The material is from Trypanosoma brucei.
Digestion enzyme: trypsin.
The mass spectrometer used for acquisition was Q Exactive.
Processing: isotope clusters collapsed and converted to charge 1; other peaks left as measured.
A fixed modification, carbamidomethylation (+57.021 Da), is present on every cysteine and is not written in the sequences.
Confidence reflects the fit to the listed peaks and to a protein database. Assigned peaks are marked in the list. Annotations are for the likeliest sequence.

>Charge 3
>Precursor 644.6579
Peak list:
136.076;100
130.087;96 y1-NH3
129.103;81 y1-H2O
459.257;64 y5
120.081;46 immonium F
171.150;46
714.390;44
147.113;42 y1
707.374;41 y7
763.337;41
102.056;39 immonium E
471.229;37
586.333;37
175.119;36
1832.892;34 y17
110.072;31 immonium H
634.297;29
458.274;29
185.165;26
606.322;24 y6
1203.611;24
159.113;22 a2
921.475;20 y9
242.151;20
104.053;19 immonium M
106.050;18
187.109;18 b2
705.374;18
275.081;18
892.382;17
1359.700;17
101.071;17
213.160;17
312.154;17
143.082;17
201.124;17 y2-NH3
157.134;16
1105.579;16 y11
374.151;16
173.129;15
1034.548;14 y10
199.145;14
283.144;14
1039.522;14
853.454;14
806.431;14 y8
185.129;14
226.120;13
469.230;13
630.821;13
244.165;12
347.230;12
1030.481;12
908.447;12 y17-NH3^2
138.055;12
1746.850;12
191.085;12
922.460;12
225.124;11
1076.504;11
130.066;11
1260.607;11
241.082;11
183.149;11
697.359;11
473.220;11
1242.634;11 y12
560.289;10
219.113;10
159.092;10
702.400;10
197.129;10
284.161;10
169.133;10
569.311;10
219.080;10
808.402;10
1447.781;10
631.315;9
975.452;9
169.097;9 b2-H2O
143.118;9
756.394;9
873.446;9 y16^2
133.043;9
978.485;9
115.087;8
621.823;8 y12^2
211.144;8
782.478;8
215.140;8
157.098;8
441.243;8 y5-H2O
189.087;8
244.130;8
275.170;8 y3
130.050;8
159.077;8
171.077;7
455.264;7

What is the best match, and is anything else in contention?
VSMEDKHAIDVTFPSGAK (0.99)

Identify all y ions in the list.
y1, y3, y5, y6, y7, y8, y9, y10, y11, y12, y16 and y17.

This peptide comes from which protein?
protein-serine/threonine phosphatase (Tb05.30H13.1000, Q57V97), residues 166 to 183.

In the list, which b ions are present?
b2.